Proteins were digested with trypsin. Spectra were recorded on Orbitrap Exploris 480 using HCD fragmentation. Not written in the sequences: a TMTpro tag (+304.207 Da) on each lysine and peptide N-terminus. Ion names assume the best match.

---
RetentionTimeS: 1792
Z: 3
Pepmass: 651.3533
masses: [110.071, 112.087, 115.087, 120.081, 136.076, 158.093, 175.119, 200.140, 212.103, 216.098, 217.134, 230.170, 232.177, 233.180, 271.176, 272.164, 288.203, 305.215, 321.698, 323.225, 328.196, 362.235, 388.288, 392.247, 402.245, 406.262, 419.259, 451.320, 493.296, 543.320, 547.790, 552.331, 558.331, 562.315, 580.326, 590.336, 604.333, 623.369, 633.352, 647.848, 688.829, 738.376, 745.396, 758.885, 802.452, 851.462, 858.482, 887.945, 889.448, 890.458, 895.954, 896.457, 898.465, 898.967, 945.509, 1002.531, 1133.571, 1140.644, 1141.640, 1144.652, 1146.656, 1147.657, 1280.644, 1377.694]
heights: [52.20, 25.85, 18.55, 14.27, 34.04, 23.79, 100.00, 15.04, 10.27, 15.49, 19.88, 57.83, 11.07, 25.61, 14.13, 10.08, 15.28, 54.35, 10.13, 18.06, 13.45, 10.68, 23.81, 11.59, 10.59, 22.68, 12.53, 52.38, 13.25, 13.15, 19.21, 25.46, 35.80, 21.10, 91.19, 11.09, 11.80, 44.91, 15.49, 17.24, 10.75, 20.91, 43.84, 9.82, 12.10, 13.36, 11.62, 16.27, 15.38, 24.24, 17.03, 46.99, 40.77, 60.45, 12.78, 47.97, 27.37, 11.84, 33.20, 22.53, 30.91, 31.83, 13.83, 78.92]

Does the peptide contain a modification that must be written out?
No, none to report.

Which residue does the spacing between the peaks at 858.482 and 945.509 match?
Subtraction gives 87.027, which matches the residue mass of serine (S) (87.032).

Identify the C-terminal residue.
It is arginine (R).

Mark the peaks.
imm R-NH3 112.087
imm F 120.081
y1-NH3 158.093
y1 175.119
y2-NH3 271.176
y2 288.203
whole tag 305.215
b3-NH3(2+) 328.196
y3 402.245
b1 419.259
b7(2+) 547.790
b2-NH3 558.331
b8(2+) 604.333
b9(2+) 647.848
y6 745.396
y13-NH3(2+) 758.885
b4-NH3 802.452
y7 858.482
y8 945.509
y9 1002.531
y10 1133.571
y11 1280.644
y12 1377.694

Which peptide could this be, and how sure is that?
NRPFMGSISQQNIR (99%)

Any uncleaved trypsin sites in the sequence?
Count: 0.

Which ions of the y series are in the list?
y1, y2, y3, y6, y7, y8, y9, y10, y11 and y12.

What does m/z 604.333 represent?
The ion b8(2+) gives the peak at m/z 604.333; it corresponds to the first 8 residues (NRPFMGSI), charge 2+.

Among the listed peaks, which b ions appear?
b1, b7, b8 and b9.